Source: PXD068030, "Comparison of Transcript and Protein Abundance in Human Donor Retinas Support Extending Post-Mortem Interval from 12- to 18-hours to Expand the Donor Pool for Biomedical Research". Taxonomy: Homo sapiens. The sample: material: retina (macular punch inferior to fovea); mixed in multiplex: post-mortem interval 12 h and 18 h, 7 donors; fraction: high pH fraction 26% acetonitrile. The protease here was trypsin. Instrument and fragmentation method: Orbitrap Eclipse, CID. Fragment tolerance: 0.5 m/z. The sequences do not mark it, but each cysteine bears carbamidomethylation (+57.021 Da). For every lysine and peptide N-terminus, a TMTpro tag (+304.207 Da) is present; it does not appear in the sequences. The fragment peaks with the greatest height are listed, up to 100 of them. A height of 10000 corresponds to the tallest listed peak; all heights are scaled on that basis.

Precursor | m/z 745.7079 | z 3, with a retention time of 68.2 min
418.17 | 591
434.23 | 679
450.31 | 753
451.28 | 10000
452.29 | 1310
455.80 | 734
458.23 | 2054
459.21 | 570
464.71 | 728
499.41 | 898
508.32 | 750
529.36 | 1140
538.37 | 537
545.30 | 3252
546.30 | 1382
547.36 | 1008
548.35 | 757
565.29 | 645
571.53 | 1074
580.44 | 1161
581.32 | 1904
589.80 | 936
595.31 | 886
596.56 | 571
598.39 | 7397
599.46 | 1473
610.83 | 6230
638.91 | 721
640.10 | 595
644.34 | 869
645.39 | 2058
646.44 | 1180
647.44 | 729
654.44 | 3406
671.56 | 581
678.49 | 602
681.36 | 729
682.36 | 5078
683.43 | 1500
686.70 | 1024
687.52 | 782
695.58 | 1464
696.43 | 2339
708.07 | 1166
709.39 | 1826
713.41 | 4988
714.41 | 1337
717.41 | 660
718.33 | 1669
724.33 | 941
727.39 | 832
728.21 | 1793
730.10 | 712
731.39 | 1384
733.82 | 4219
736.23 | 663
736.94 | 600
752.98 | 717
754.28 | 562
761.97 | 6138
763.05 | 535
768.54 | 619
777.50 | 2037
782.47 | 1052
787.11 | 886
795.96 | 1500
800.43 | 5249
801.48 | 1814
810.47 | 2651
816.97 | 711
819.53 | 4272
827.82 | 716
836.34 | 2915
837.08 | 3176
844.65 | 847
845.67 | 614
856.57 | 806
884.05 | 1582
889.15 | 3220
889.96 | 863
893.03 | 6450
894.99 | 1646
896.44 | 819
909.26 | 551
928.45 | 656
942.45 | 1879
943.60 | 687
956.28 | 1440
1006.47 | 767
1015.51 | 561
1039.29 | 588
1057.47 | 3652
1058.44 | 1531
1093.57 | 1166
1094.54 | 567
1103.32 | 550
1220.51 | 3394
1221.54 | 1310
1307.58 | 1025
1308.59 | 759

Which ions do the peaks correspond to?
[(451.28, "y1"), (598.39, "y2"), (893.03, "b12^2"), (610.83, "b7^2"), (761.97, "b10^2"), (800.43, "y4"), (682.36, "b3"), (713.41, "y3"), (819.53, "b11^2"), (1057.47, "b6"), (654.44, "b8^2 or a3"), (1220.51, "b7"), (810.47, "b11-H2O^2"), (645.39, "b8-H2O^2"), (777.50, "y10^2"), (581.32, "b2"), (942.45, "b5"), (709.39, "b9-H2O^2"), (801.48, "y4 isotope"), (718.33, "b9^2"), (884.05, "b12-H2O^2"), (1058.44, "b6 isotope"), (683.43, "b3 isotope"), (599.46, "y2 isotope"), (714.41, "y3 isotope"), (452.29, "y1 isotope"), (1221.54, "b7 isotope"), (529.36, "b6^2"), (782.47, "y4-H2O"), (1307.58, "b8"), (589.80, "y7^2"), (499.41, "y6-H2O^2"), (1308.59, "b8 isotope"), (508.32, "y6^2"), (464.71, "y5^2"), (827.82, "y11^2"), (943.60, "b5 isotope"), (434.23, "b1"), (928.45, "y5"), (1015.51, "y6")]

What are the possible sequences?
EFTPYDYSQSDFK (0.99)